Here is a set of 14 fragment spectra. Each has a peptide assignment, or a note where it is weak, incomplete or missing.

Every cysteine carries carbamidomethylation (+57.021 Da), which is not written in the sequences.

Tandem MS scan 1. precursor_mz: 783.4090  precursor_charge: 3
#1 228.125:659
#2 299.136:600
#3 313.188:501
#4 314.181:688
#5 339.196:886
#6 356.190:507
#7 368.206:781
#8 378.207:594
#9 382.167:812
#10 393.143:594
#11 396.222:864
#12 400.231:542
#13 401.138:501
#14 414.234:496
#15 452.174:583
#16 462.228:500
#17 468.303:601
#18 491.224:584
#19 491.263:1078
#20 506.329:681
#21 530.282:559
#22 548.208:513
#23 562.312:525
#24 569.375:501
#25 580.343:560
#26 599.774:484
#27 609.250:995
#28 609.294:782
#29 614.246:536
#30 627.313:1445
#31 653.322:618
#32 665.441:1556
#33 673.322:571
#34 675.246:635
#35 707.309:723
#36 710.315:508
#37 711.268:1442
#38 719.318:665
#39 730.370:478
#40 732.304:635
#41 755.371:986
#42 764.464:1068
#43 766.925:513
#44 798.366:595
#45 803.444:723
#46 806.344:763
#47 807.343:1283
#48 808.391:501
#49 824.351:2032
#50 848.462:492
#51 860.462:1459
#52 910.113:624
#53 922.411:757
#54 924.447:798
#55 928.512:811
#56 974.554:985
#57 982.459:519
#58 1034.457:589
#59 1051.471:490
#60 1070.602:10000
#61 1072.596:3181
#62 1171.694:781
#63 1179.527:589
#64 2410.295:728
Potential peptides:
  NFYGGN(deam)GIVGAQVPLGAGIALACK 70%
  N(deam)FYGGNGIVGAQVPLGAGIALACK 15%
Same sequence; the site is what is uncertain.
From protein: Pyruvate dehydrogenase E1 component subunit alpha, somatic form, mitochondrial (Pdha1, P35486)
Observed mass: 2347.205 Da
Marked peaks, taking the likeliest candidate:
| m/z | ion |
|---|---|
| 1070.602 | y11+ |
| 824.351 | b8+ |
| 860.462 | y9+ |
| 711.268 | b7+ |
| 807.343 | b8-NH3+ |
| 491.263 | y4+ |
| 396.222 | internal AQVP |
| 806.344 | b8-H2O+ |
| 803.444 | y8+ |
| 1179.527 | b12+ |
| 1034.457 | b11-NH3+ |
| 562.312 | y5+ |
| 356.190 | internal VGAQ |
| 313.188 | internal AGIA |
| 1051.471 | b11+ |

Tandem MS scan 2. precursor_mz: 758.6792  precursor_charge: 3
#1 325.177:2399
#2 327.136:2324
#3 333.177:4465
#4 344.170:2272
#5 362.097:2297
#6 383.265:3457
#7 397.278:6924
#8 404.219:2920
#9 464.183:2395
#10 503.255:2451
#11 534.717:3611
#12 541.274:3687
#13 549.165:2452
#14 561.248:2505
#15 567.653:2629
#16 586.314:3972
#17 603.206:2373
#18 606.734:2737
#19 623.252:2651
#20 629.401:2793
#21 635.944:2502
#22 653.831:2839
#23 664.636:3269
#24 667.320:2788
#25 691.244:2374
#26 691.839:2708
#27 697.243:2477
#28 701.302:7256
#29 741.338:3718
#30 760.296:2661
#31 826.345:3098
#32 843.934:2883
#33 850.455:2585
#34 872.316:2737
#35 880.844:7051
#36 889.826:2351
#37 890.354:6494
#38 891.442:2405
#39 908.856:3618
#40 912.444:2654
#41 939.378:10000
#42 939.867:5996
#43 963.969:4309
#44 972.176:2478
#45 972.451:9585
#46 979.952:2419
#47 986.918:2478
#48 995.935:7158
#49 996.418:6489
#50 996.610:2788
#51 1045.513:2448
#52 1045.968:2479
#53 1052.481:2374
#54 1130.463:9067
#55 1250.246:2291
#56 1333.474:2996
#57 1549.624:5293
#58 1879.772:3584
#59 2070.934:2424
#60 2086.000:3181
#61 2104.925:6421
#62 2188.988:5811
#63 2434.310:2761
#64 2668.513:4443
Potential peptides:
  VAILVDDM(ox)ADT(-h2o)CGTICHAADK 15%
  VAILVDDM(ox)AD(-h2o)TCGTICHAADK 10%
  VAILVDD(-h2o)M(ox)ADTCGTICHAADK 10%
  VAILVD(-h2o)DM(ox)ADTCGTICHAADK 10%
Same sequence; the site is what is uncertain.
Observed mass: 2273.016 Da
Marked peaks, taking the likeliest candidate:
| m/z | ion |
|---|---|
| 939.378 | y17++ |
| 972.451 | y9+ |
| 701.302 | y6+ |
| 995.935 | y18++ |
| 880.844 | y16-H2O++ |
| 397.278 | b4+ |
| 333.177 | y3+ |
| 541.274 | y5+ |
| 404.219 | y4+ |
| 986.918 | y18-H2O++ |
| 1052.481 | y19++ |
| 889.826 | y16++ |

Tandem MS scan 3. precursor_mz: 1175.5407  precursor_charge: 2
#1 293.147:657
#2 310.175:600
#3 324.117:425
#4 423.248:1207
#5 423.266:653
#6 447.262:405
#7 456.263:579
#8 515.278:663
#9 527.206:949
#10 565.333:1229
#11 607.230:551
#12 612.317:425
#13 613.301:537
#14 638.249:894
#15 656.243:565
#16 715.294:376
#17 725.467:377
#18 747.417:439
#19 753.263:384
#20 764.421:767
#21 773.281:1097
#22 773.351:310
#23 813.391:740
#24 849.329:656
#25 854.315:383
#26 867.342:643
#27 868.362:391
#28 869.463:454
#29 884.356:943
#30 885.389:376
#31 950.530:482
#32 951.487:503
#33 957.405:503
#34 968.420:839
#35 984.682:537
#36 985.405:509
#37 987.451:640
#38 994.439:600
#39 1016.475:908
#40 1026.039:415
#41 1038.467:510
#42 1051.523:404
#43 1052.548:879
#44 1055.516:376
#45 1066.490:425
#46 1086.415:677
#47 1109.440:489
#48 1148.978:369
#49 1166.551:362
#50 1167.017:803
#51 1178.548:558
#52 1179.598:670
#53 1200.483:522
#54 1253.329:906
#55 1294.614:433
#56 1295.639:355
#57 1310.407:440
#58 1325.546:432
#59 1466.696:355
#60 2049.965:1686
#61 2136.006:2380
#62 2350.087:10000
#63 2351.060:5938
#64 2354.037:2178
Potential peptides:
  EGNPEEDITADQTN(deam)AQAAALYK 85%
Modifications: deamidation on N14
Calculated mass: 2349.0608 Da
Explained intensity: 29%
From protein: Macrophage-capping protein (Capg, Q99LB4)
Observed mass: 2349.067 Da
Stretches of unproven order: E1-N3, P4-E5, D7-I8, T13-A15, Q16-A17, Y21-K22
Marked peaks:
| m/z | ion |
|---|---|
| 2049.965 | y19+ |
| 565.333 | y5+ |
| 527.206 | b5+ |
| 884.356 | b8+ |
| 1016.475 | y19-H2O++ |
| 638.249 | b6-H2O+ |
| 968.420 | y18-NH3++ |
| 1167.017 | p-NH3++ |
| 764.421 | y7+ |
| 1179.598 | y11+ |
| 293.147 | y2-NH3+ |
| 423.266 | y3+ |
| 867.342 | b8-NH3+ |
| 310.175 | y2+ |
| 656.243 | b6+ |
| 985.405 | b9+ |
| 957.405 | a9+ |
| 747.417 | y7-NH3+ |
| 1294.614 | y12+ |
| 1051.523 | y10+ |
| 753.263 | b7-H2O+ |
| 1166.551 | p-H2O++ |
| 1466.696 | y14+ |

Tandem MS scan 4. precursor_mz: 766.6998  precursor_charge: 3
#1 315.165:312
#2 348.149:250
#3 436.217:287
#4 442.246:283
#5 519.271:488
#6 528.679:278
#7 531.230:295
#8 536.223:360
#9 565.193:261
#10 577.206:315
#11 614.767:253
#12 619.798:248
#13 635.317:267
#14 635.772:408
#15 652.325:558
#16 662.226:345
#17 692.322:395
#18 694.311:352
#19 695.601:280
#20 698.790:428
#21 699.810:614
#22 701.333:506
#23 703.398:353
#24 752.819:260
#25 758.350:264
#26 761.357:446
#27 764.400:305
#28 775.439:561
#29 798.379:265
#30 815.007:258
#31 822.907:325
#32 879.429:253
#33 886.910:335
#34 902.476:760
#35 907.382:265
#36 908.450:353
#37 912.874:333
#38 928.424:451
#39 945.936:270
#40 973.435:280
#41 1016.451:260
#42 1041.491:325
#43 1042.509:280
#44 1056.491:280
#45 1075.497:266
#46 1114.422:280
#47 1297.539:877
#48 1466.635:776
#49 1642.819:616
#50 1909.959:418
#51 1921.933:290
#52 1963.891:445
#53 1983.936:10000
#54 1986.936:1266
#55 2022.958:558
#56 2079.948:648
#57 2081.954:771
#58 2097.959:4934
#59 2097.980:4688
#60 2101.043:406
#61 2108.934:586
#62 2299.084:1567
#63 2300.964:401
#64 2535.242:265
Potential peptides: unknown
Observed mass: 2297.078 Da

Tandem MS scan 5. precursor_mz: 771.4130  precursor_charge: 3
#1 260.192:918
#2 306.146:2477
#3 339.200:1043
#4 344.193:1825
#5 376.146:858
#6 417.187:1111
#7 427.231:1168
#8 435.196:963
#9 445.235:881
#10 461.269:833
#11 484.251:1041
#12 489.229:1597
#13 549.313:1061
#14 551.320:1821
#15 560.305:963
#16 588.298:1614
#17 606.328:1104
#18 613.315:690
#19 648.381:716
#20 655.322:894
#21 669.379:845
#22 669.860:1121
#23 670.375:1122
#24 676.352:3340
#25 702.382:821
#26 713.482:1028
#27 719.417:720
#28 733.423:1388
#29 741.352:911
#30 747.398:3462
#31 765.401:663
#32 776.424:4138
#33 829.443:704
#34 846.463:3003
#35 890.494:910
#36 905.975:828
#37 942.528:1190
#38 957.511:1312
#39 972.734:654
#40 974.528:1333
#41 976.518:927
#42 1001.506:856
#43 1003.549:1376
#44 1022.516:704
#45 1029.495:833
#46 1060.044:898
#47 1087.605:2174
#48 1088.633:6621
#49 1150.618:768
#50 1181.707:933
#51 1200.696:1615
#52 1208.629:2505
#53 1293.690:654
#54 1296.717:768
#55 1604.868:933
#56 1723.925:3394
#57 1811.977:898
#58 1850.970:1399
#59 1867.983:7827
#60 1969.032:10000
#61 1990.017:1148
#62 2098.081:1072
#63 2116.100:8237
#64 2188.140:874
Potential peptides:
  (+26)-VAFTGSTEVGHLIQVAAGSSNLK 85%
Modifications: an acetaldehyde adduct on the N-terminus
Calculated mass: 2311.2172 Da
Explained intensity: 58%
From protein: Aldehyde dehydrogenase, mitochondrial (Aldh2, P47738)
Observed mass: 2311.217 Da
Stretches of unproven order: V1-A2, T7-G10, A17-S19, S20-K23
Marked peaks:
| m/z | ion |
|---|---|
| 1969.032 | y20+ |
| 2116.100 | y21+ |
| 1867.983 | y19+ |
| 747.398 | y8+ |
| 1723.925 | y17+ |
| 676.352 | y7+ |
| 846.463 | y9+ |
| 306.146 | internal FTG |
| 1087.605 | y11+ |
| 344.193 | b3+ |
| 1200.696 | y12+ |
| 588.298 | y6-NH3+ |
| 1850.970 | y19-NH3+ |
| 974.528 | y10+ |
| 957.511 | y10-NH3+ |
| 427.231 | b4-H2O+ |
| 669.860 | b13++ |
| 2098.081 | y21-H2O+ |
| 484.251 | b5-H2O+ |
| 1604.868 | y16-H2O+ |
| 976.518 | y20-NH3++ |
| 669.379 | y13++ |
| 461.269 | y4+ |
| 905.975 | y18++ |
| 829.443 | y9-NH3+ |
| 613.315 | b12++ |
| 765.401 | p-H2O+++ |

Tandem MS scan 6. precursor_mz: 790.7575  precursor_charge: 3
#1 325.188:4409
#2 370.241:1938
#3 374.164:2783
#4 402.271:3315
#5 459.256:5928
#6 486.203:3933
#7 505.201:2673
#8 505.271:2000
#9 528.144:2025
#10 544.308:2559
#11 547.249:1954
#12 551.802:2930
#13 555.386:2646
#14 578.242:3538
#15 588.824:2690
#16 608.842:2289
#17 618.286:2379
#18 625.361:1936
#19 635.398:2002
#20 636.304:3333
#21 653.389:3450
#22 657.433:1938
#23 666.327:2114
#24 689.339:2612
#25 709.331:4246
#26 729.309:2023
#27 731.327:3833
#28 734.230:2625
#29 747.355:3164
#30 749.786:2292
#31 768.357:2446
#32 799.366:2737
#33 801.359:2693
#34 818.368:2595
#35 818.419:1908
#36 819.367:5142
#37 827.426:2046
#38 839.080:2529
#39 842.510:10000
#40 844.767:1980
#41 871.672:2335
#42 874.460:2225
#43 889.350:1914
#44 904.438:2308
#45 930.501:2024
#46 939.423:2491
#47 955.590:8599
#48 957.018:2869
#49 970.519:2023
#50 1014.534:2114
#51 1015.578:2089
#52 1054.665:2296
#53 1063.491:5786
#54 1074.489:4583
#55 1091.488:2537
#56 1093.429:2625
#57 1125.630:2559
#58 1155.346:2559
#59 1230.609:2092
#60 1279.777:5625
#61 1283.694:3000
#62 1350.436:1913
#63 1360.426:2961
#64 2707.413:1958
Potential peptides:
  MSASQLEALCPQVINAALALAAK 90%
Modifications: only the fixed ones
Calculated mass: 2369.2447 Da
Explained intensity: 30%
From protein: Catenin alpha-1 (Ctnna1, P26231)
Observed mass: 2369.251 Da
Stretches of unproven order: M1-Q5, E7-A8, L9-C10, P11-Q12, N15-A16, A17-A19, L20-K23
Marked peaks:
| m/z | ion |
|---|---|
| 842.510 | y9+ |
| 955.590 | y10+ |
| 1063.491 | a10+ |
| 1279.777 | y13+ |
| 325.188 | internal PQV |
| 402.271 | y4+ |
| 801.359 | b8-NH3+ |
| 505.201 | b5+ |
| 818.368 | b8+ |
| 1091.488 | b10+ |
| 618.286 | b6+ |
| 1054.665 | y11+ |
| 729.309 | b7-H2O+ |
| 657.433 | y7+ |

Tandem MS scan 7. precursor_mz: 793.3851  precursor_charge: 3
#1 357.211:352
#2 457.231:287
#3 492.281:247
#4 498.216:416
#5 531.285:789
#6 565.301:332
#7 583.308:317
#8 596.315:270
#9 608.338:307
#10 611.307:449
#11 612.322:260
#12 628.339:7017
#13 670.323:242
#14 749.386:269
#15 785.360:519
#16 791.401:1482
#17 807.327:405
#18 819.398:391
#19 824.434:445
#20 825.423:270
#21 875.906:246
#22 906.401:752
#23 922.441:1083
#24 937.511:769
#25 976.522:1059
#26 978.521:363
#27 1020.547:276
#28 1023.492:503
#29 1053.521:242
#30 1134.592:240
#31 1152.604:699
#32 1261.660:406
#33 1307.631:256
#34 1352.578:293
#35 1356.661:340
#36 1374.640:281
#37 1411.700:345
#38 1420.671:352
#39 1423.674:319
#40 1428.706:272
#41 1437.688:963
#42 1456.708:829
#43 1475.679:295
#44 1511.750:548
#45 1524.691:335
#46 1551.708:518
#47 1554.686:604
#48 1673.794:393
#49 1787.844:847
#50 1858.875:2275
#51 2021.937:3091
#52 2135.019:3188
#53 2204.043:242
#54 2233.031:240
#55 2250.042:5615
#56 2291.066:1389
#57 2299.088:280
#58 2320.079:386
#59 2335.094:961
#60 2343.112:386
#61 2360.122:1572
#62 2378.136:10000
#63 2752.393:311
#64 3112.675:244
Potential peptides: unassigned
Observed mass: 2377.133 Da

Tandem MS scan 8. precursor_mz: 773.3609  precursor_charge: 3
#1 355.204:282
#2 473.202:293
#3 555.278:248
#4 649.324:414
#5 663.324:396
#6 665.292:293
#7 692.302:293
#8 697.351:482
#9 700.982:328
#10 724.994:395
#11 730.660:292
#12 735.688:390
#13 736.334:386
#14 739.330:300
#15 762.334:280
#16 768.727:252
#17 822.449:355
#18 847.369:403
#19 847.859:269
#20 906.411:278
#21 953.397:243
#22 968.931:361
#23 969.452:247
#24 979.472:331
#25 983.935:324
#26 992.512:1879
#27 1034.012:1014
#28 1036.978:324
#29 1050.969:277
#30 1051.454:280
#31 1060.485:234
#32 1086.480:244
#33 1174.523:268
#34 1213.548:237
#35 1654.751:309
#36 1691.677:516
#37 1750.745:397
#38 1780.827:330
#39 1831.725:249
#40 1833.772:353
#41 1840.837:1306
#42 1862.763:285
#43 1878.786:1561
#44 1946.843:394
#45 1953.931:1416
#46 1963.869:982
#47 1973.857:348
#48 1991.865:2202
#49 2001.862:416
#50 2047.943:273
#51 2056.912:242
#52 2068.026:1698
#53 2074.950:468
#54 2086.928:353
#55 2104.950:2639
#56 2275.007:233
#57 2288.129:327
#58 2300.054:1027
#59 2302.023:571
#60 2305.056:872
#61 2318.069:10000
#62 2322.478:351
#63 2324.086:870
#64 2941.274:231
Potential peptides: unidentified
Observed mass: 2317.061 Da

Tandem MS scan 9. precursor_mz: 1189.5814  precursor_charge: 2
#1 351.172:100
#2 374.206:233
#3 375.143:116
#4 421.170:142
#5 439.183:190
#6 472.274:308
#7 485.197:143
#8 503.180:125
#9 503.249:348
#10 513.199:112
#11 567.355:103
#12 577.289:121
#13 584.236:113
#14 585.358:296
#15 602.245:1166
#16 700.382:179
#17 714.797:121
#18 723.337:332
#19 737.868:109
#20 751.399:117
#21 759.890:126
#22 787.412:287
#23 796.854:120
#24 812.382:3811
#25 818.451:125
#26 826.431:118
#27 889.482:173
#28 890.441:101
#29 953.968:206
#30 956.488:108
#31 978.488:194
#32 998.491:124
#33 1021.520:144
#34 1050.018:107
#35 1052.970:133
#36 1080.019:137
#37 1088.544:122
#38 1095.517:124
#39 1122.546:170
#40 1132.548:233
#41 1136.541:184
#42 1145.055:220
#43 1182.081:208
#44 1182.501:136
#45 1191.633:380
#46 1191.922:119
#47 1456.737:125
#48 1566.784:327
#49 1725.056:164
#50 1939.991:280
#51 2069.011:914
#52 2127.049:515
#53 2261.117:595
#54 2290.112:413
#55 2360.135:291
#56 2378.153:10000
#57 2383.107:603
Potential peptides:
  TTGIVLDSGDGVTHNVPIYEGYA 90%
Modifications: none
Calculated mass: 2377.1438 Da
Explained intensity: 75%
Observed mass: 2377.148 Da
Stretches of unproven order: G3-V5, G9-V16, P17-I18, G21-Y22
Marked peaks:
| m/z | ion |
|---|---|
| 2378.153 | p+ |
| 812.382 | y7+ |
| 602.245 | y5+ |
| 2069.011 | b20+ |
| 503.249 | internal PIYE |
| 723.337 | internal PIYEGY |
| 1566.784 | b16+ |
| 472.274 | b5+ |
| 585.358 | b6+ |
| 787.412 | b8+ |
| 1939.991 | b19+ |
| 374.206 | internal PIY |
| 1145.055 | b22++ |
| 439.183 | y4+ |
| 1136.541 | b22-NH3++ |
| 700.382 | b7+ |
| 421.170 | y4-H2O+ |
| 1080.019 | y21-NH3++ |
| 998.491 | b11-H2O+ |
| 1088.544 | y21++ |
| 826.431 | b9-H2O+ |
| 584.236 | y5-H2O+ |
| 513.199 | internal YEGY |
| 567.355 | b6-H2O+ |

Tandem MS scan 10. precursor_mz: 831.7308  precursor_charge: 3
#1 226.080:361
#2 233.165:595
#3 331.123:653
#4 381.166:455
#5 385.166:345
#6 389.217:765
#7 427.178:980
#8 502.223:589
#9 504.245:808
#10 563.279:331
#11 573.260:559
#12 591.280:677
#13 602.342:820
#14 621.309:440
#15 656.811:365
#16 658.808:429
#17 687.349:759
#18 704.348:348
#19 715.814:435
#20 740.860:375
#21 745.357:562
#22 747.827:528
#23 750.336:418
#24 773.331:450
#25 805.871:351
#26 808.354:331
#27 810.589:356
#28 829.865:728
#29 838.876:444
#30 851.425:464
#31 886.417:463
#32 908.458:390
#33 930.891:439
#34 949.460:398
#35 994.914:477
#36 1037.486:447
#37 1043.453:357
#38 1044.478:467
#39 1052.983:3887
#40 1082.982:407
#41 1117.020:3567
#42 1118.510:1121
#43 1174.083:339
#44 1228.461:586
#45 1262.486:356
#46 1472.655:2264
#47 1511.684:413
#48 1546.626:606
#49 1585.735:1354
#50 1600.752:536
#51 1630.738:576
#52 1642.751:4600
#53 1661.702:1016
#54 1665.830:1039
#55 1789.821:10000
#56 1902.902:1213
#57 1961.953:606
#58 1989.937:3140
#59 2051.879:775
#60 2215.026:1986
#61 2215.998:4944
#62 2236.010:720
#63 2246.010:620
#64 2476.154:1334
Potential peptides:
  FIQDSIFGLCPHMTEDNKDLI 99%
Modifications: only the fixed ones
Calculated mass: 2492.1716 Da
Explained intensity: 68%
From protein: Protein disulfide-isomerase A3 (Pdia3, P27773)
Observed mass: 2492.171 Da
Stretches of unproven order: F1-I2, P11-D16, N17-I21
Marked peaks:
| m/z | ion |
|---|---|
| 1789.821 | y15+ |
| 2215.998 | y19-NH3+ |
| 1642.751 | y14+ |
| 1052.983 | y18++ |
| 1117.020 | y19++ |
| 1989.937 | y17+ |
| 1472.655 | y12+ |
| 2215.026 | y19-H2O+ |
| 1585.735 | y13+ |
| 1902.902 | y16+ |
| 602.342 | y5+ |
| 504.245 | b4+ |
| 389.217 | b3+ |
| 591.280 | b5+ |
| 331.123 | internal QDS |
| 233.165 | a2+ |
| 1630.738 | b14-NH3+ |
| 573.260 | b5-H2O+ |
| 994.914 | b17-NH3++ |
| 1044.478 | y18-NH3++ |
| 851.425 | b7+ |
| 886.417 | y15-H2O++ |
| 908.458 | b8+ |
| 656.811 | y11++ |
| 704.348 | b6+ |
| 563.279 | a5+ |

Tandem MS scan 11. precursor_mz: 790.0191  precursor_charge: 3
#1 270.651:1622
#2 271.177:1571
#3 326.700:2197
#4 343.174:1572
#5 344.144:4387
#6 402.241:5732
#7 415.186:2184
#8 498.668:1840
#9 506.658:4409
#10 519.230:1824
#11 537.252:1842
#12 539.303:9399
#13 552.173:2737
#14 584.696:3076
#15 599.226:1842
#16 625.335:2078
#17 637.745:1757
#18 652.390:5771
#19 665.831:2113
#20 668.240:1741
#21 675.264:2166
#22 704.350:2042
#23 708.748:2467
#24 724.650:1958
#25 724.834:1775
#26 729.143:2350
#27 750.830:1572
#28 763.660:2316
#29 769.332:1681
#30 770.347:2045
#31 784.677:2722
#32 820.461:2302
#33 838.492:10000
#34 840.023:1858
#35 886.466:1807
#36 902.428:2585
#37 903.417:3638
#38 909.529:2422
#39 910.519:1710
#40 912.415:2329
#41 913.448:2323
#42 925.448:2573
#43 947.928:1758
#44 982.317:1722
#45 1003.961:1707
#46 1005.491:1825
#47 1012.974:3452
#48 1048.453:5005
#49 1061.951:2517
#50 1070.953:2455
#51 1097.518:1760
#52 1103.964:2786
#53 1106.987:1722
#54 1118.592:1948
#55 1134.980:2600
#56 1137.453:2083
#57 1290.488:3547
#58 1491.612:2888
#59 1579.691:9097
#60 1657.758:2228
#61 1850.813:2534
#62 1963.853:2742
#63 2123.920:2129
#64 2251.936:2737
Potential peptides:
  VEDM(ox)AELTCLNEASVLHNLR with a calcium ion in place of two protons (+37.947 Da); the site is not settled 40%
Observed mass: 2367.035 Da
Marked peaks:
| m/z | ion |
|---|---|
| 838.492 | y7+ |
| 539.303 | y4+ |
| 652.390 | y5+ |
| 402.241 | y3+ |
| 344.144 | b3+ |
| 1012.974 | y17++ |
| 2251.936 | y19-NH3+ |
| 1134.980 | y19++ |
| 1061.951 | y18-NH3++ |
| 909.529 | y8+ |
| 326.700 | y5++ |
| 704.350 | y12-H2O++ |
| 1003.961 | y17-H2O++ |
| 271.177 | y2-NH3+ |

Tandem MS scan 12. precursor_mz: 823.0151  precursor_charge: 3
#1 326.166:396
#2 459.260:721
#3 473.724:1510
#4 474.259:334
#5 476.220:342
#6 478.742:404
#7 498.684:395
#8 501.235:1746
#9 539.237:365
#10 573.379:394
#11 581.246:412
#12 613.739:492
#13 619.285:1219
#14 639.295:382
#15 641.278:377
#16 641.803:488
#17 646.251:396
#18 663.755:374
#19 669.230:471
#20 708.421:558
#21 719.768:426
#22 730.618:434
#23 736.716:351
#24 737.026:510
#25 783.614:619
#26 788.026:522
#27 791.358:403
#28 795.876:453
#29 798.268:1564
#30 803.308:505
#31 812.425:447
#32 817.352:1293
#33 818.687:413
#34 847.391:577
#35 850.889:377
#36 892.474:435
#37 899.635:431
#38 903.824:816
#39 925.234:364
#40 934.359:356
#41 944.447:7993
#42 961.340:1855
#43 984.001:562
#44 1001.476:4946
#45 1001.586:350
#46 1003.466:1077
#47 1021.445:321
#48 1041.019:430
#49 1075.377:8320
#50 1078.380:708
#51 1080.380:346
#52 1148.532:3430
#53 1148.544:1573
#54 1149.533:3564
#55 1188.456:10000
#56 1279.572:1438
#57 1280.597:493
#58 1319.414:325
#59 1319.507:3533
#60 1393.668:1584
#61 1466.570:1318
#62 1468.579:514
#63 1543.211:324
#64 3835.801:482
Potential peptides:
  (+26)-DMHGDSEYNIMFGPDICGPGTK 55%
Observed mass: 2466.023 Da
Marked peaks:
| m/z | ion |
|---|---|
| 1188.456 | b10+ |
| 1075.377 | b9+ |
| 944.447 | y9+ |
| 1001.476 | y10+ |
| 1319.507 | b11+ |
| 961.340 | b8+ |
| 501.235 | y10++ |
| 1148.544 | y11+ |
| 798.268 | b7+ |
| 1279.572 | y12+ |
| 1466.570 | b12+ |
| 817.352 | p-NH3+++ |
| 619.285 | y6+ |
| 459.260 | y5+ |
| 847.391 | y8+ |
| 669.230 | b6+ |

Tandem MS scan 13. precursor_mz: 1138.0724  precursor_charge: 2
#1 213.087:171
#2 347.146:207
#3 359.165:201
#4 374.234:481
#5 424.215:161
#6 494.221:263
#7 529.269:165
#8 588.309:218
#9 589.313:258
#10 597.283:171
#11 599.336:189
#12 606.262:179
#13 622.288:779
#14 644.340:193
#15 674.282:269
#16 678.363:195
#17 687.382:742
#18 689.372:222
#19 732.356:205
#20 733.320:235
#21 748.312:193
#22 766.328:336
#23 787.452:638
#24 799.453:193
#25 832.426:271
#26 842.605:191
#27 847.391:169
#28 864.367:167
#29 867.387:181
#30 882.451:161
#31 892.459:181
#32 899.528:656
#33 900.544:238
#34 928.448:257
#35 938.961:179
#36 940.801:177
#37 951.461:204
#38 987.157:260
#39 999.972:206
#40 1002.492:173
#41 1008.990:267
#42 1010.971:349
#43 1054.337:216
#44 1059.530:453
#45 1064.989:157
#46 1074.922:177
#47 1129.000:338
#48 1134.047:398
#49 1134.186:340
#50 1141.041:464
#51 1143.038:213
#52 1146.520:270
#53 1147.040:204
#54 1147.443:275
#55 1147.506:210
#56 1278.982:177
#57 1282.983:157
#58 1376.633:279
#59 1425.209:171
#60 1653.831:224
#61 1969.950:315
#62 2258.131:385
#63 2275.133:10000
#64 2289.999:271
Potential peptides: no peptide assigned
Observed mass: 2274.130 Da

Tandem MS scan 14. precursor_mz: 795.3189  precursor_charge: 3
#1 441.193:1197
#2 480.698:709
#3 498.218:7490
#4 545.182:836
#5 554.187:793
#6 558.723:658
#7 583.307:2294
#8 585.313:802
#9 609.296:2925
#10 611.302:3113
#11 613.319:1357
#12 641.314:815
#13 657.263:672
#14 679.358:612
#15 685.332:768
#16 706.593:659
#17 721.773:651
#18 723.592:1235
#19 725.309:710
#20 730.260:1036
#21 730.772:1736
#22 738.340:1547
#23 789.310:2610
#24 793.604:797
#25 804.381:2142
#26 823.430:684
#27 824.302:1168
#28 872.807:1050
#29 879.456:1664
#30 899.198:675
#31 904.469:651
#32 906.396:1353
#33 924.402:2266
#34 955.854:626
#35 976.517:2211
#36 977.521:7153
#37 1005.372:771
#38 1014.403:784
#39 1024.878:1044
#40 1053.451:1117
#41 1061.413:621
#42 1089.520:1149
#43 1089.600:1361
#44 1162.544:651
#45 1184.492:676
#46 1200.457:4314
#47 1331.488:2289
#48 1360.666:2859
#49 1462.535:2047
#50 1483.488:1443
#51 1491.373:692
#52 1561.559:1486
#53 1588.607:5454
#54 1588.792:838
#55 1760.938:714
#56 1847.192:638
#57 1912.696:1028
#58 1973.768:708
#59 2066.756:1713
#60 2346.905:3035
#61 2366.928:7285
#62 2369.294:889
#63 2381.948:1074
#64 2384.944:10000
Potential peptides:
  AFVHWYVGEGM(ox)EEGEFSEAR and a calcium ion in place of two protons (+37.947 Da), position not fixed by the fragments 40%
Observed mass: 2382.935 Da
Marked peaks:
| m/z | ion |
|---|---|
| 609.296 | y5+ |
| 789.310 | p-H2O+++ |
| 924.402 | y8+ |
| 804.381 | b6+ |
| 730.772 | b12++ |
| 2066.756 | y17+ |
| 738.340 | y6+ |
| 613.319 | a5+ |
| 906.396 | y8-H2O+ |
| 1053.451 | y9+ |
| 1024.878 | y17-H2O++ |
| 1912.696 | y16-NH3+ |
| 641.314 | b5+ |
| 1005.372 | b17++ |
| 1184.492 | b10+ |
| 657.263 | b11-H2O++ |
| 721.773 | b12-H2O++ |

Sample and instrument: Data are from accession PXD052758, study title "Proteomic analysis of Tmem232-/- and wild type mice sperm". The sample material stems from Mus musculus. Digestion was done with trypsin. Spectrometer: timsTOF Pro. Fragment peaks have been charge-reduced to 1+ wherever their charge could be determined.